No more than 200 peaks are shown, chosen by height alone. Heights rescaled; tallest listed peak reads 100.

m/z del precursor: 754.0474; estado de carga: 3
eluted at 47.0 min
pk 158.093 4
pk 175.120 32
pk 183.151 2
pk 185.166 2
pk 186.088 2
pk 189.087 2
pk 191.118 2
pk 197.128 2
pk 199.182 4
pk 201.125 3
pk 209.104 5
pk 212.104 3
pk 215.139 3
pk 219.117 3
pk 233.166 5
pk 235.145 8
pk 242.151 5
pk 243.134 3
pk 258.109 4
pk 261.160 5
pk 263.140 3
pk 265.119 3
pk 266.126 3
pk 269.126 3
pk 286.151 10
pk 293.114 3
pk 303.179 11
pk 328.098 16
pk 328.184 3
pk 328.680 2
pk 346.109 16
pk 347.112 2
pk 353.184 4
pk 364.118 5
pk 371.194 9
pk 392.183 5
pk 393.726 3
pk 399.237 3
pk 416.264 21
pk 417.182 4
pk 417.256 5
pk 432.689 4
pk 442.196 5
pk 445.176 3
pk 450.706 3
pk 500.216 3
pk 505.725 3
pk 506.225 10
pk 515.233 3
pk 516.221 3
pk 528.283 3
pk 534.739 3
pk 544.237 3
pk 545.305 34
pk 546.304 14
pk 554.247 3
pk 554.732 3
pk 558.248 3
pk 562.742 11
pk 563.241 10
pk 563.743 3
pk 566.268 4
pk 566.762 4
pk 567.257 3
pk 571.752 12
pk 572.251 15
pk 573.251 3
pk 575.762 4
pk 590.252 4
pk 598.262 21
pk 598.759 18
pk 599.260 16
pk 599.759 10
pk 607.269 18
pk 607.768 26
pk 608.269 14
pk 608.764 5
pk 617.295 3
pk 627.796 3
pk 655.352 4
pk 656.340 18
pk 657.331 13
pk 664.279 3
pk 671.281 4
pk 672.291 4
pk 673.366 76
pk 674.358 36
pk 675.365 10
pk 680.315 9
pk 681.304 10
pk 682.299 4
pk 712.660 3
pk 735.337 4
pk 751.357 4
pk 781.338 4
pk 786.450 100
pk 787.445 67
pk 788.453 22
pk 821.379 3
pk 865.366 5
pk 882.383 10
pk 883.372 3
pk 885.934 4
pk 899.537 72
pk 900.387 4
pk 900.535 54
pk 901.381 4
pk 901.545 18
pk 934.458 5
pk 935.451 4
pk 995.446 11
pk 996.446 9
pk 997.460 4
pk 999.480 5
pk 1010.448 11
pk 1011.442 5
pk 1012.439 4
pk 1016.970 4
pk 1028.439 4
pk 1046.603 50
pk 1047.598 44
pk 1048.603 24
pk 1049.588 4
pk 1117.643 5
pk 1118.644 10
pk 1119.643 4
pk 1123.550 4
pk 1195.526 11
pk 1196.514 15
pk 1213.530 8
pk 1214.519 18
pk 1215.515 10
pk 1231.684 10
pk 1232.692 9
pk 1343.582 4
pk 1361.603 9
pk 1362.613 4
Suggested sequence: ESM[Oxidation]VAHQTQNAFLLQEIQR picked at isotope +1 - 0.85
Molecular formula: C96H155N29O32S; Matched intensity: 69%; Cleavages seen: 13 of 18; Protein's organism: Dictyostelium discoideum; Precursor neutral mass: 2259.120 Da (M+1 peak); Order not shown by the fragments: E1-M3, V4-H6, Q7-T8
What each peak is:
175.120 → y1+
303.179 → y2+
416.264 → y3+
545.305 → y4+
673.366 → y5+
786.450 → y6+
393.726 → y6++
899.537 → y7+
1046.603 → y8+
1117.643 → y9+
1231.684 → y10+
364.118 → b3+
671.281 → b6+
900.387 → b8+
1028.439 → b9+
571.752 → b10++
1213.530 → b11+
607.269 → b11++
158.093 → y1-NH3+
286.151 → y2-NH3+
399.237 → y3-NH3+
528.283 → y4-NH3+
655.352 → y5-H2O+
656.340 → y5-NH3+
328.184 → y5-H2O++
346.109 → b3-H2O+
445.176 → b4-H2O+
516.221 → b5-H2O+
781.338 → b7-H2O+
882.383 → b8-H2O+
883.372 → b8-NH3+
1010.448 → b9-H2O+
505.725 → b9-H2O++
562.742 → b10-H2O++
1195.526 → b11-H2O+
1196.514 → b11-NH3+
598.262 → b11-H2O++
1343.582 → b12-NH3+
189.087 → a2+
186.088 → internal NA
209.104 → internal AH
215.139 → internal EI-CO
233.166 → internal FL-CO
242.151 → internal LQ
243.134 → internal EI
258.109 → internal QE
261.160 → internal FL
266.126 → internal HQ
353.184 → internal LQE-H2O
371.194 → internal LQE
347.112 → b3-H2O+ iso1
506.225 → b9-H2O++ iso1
546.304 → y4+ iso1
563.241 → b10-H2O++ iso1
563.743 → b10-H2O++ iso2
572.251 → b10++ iso1
598.759 → b11-H2O++ iso1
599.260 → b11-H2O++ iso2
599.759 → b11-H2O++ iso3
607.768 → b11++ iso1
608.269 → b11++ iso2
900.535 → y7+ iso1
901.545 → y7+ iso2
1047.598 → y8+ iso1
1048.603 → y8+ iso2
1118.644 → y9+ iso1
1119.643 → y9+ iso2
1232.692 → y10+ iso1

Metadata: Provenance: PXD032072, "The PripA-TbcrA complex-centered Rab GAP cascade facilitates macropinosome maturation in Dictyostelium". Taxonomy: Dictyostelium discoideum. Enzyme used for proteolysis: trypsin. Acquired on Q Exactive with HCD.